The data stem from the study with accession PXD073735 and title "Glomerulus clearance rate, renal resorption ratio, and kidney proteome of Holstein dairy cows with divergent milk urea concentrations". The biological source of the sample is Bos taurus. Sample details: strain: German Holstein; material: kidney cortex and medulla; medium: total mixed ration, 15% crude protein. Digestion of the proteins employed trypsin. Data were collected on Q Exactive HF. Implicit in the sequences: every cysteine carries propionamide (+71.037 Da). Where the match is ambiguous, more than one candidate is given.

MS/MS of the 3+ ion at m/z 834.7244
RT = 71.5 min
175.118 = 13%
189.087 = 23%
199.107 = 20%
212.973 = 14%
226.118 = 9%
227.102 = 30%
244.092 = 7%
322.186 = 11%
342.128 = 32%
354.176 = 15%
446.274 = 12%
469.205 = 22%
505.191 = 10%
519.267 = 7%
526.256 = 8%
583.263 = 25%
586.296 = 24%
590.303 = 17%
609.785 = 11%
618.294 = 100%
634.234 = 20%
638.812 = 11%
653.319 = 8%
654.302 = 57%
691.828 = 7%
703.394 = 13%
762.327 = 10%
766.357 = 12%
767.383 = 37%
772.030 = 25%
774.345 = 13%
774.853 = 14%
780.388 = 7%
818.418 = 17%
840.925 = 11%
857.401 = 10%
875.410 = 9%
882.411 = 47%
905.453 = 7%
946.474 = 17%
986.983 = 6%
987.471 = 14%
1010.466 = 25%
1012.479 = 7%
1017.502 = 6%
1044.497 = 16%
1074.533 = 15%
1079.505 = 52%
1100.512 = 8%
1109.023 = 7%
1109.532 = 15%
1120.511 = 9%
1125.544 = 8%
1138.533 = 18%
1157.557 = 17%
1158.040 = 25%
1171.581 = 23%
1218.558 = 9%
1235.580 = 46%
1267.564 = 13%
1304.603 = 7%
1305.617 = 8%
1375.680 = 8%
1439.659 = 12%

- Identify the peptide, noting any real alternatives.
  TSPEDYEKLGFPGAQDLANM(ox)FR
ID confidence: 0.99
Close rivals: none close

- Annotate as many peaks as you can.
  175.12 -> y1, 189.09 -> b2, 199.11 -> PE-CO internal, 226.12 -> PGA internal, 227.10 -> PE internal, 244.09 -> QD internal, 322.19 -> y2, 342.13 -> PED internal, 354.18 -> PGAQ internal, 446.27 -> KLGF internal, 469.21 -> PGAQD internal, 505.19 -> PEDY internal, 519.27 -> y4-CH4SO, 583.26 -> y4, 586.30 -> y11-CH4SO²⁺, 590.30 -> y5-CH4SO, 609.79 -> y11-NH3²⁺, 618.29 -> y11²⁺, 634.23 -> PEDYE internal, 654.30 -> y5, 691.83 -> y12²⁺, 762.33 -> PEDYEK internal, 767.38 -> y6, 772.03 -> y20³⁺, 818.42 -> y7-CH4SO, 840.93 -> y15²⁺, 882.41 -> y7, 905.45 -> y16²⁺, 946.47 -> y8-CH4SO, 986.98 -> y17²⁺, 1010.47 -> y8, 1017.50 -> y9-CH4SO, 1044.50 -> y18²⁺, 1074.53 -> y10-CH4SO, 1100.51 -> y19-NH3²⁺, 1109.02 -> y19²⁺, 1109.53 -> y19²⁺ isotope, 1120.51 -> b10, 1125.54 -> y20-CH4SO²⁺, 1138.53 -> y10, 1157.56 -> y20²⁺, 1171.58 -> y11-CH4SO, 1218.56 -> y11-NH3, 1235.58 -> y11, 1267.56 -> b11, 1375.68 -> y13-CH4SO, 1439.66 -> y13